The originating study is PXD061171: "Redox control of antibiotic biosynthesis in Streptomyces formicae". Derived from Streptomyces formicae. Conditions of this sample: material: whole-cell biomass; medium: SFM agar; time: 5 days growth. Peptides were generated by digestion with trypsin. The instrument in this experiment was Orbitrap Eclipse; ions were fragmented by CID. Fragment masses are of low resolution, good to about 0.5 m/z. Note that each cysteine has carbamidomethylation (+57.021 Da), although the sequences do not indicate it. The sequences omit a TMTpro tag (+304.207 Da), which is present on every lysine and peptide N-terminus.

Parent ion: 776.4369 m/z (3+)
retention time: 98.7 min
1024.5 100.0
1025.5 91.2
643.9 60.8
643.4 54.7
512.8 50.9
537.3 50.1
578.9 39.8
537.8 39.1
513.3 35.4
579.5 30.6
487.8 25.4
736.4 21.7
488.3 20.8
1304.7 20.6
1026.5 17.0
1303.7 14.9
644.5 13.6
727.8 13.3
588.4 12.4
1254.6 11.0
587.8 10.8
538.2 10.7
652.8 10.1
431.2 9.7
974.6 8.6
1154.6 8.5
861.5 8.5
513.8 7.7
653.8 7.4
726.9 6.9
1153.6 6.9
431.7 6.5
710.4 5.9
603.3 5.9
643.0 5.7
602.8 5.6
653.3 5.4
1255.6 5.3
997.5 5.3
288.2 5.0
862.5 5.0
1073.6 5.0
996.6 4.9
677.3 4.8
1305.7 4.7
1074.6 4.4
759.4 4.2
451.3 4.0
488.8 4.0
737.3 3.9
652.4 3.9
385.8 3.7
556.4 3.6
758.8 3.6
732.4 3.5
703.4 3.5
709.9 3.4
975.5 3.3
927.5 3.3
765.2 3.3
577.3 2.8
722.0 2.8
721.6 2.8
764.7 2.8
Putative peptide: IVLCALVTEPPAGLEGDLR
Confidence: probable
Other candidates: -
Modifications: only the fixed ones; Precursor mass error: -0.1 ppm; Matched intensity: 42%; Cleavages seen: 8 of 18; Species: Streptomyces formicae; Observed mass: 2326.289 Da; Order taken from the database: I1-A5, P11-A12, G13-D17, L18-R19
Peaks accounted for: y(2) (288.2), b(5)++ (431.2), b(6)++ (487.8), y(10)++ (512.8), b(7)++ (537.3), y(11)++ (577.3), b(8)++ (587.8), b(9)-H2O++ (643.4), b(9)++ (652.8), y(13)++ (677.3), y(7) (759.4), b(5) (861.5), b(5) isotope (862.5), y(9) (927.5), b(6) (974.6), b(6) isotope (975.5), y(10) (1024.5), b(7) (1073.6), y(11) (1153.6), y(12) (1254.6), y(12) isotope (1255.6), b(9) (1303.7)